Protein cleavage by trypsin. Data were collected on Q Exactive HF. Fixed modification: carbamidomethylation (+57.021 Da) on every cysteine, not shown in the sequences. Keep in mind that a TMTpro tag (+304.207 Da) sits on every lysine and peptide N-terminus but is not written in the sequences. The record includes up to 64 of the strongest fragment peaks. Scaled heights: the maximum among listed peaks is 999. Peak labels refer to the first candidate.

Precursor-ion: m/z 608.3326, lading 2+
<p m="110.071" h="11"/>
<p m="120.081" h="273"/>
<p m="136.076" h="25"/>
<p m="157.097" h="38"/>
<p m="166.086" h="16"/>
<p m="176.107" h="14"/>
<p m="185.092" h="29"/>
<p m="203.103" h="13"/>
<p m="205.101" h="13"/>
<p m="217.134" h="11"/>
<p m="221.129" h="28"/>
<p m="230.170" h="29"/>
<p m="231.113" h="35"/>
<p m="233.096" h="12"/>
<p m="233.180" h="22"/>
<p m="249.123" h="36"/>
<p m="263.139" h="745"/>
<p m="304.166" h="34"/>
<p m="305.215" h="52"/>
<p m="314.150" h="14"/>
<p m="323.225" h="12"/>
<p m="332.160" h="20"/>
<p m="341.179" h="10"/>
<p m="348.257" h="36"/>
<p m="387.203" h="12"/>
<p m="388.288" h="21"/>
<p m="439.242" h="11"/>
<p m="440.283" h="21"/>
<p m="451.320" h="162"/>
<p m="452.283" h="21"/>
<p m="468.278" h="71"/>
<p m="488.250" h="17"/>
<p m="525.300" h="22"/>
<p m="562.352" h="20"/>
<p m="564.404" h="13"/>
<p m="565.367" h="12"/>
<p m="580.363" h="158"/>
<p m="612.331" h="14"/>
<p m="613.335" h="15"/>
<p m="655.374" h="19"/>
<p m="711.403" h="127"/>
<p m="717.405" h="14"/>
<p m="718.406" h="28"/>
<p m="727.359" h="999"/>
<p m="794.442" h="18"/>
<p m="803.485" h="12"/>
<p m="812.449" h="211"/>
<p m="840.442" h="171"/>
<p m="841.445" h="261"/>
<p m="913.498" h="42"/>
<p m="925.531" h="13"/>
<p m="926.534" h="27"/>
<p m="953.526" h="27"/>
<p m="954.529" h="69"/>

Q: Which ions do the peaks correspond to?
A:
- 166.09: y1 +F
- 263.14: y2 +P
- 468.28: b1 +Y
- 525.30: b2 +G
- 612.33: b3 +S
- 727.36: b4 +D
- 840.44: b5 +I
- 953.53: b6 +I
- 440.28: a1
- 812.45: a5
- 925.53: a6
- 120.08: imm(F)
- 136.08: imm(Y)
- 305.22: tag ion

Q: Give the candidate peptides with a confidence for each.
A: YGSDIIPF - secure

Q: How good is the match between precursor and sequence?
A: We calculate m/z 608.3327, so the error is -0.1 ppm.

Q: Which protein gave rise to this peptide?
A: X-ray repair cross complementing 5 (Xrcc5, A0ABK0LB79), residues 460 to 467 (shared; other genes: 1).

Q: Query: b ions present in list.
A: b1, b2, b3, b4, b5 and b6.